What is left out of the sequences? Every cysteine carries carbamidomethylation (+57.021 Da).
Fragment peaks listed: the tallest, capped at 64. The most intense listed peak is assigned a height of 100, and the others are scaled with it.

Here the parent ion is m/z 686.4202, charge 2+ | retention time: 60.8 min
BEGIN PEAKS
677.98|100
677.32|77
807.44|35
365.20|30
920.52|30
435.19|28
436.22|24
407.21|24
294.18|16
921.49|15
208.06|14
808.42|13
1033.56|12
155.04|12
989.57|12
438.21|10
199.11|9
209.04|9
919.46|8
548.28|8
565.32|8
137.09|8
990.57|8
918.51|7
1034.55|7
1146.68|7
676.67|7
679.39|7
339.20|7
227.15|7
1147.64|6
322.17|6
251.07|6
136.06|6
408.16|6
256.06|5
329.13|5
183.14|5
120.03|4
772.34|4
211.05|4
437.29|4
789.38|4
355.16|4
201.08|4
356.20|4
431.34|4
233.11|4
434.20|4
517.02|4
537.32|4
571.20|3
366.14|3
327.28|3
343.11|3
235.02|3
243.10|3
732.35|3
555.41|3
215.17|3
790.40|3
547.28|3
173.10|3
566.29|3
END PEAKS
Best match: QPILLELEAPIK[+8.0142]
Posterior probability: 99%
Alternative assignments: none close
Modifications: a heavy SILAC label on K12 | Chemical formula: C58[13C]6H110N12[15N]2O18 | Error: -0.4 ppm | Cleavages seen: 7 of 11 | Protein: Serine/threonine-protein phosphatase PP1-2 (GLC7, P32598) | Position in protein: 48-59 | Neutral mass: 1370.826 Da | Order not fixed by the main ion series: Q1-P2, E6-E8, P10-I11
Labelled peaks:
y1-H2O	137.09
y1	155.04
b2-H2O	208.06
y2-NH3	251.07
b3-NH3	322.17
b3	339.20
y3	365.20
y3 isotope	366.14
b4-H2O	434.20
b4-NH3	435.19
y4	436.22
y4 isotope	437.29
a5	537.32
b5-NH3 or y5-NH3	548.28
y5 or b5	565.32
precursor-H2O^2	677.32
y7	807.44
y7 isotope	808.42
b8-H2O	918.51
b8-NH3	919.46
y8	920.52
y8 isotope	921.49
b9-H2O	989.57
y9	1033.56
y9 isotope	1034.55
y10	1146.68
y10 isotope	1147.64

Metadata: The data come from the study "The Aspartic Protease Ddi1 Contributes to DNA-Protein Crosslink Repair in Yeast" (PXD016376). Sampled organism(s): Saccharomyces cerevisiae. The study asks whether the conserved aspartic protease Ddi1 helps repair DNA-protein crosslinks in budding yeast. Chromatin from yeast lacking WSS1 and DDI1, complemented with either wild-type DDI1 or the protease-dead ddi1-D220A and treated with hydroxyurea, was compared by SILAC proteomics. Sample conditions: material: chromatin fraction. For digestion, trypsin was used. Precursors were fragmented using HCD; instrument: Orbitrap Fusion. MS2 resolution: low (0.5 m/z tolerance).